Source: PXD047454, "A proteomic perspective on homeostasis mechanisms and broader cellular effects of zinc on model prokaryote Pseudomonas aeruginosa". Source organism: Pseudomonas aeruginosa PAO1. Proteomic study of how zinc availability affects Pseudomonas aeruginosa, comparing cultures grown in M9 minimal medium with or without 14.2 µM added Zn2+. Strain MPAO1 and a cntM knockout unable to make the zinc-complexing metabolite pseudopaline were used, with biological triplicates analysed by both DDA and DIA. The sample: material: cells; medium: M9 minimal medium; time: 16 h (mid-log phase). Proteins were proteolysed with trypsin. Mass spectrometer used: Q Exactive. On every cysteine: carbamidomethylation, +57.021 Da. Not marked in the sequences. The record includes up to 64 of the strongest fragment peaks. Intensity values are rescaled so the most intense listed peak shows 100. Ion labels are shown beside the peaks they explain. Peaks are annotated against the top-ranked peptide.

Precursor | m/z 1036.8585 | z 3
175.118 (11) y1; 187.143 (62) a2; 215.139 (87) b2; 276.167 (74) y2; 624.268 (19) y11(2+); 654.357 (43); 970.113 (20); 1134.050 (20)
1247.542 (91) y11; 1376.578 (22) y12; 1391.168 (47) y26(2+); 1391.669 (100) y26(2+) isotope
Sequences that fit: {"TLLPFSGQPARPSPAIVEPDGELSEEDTR": "low"}
Neutral mass: 3107.554 Da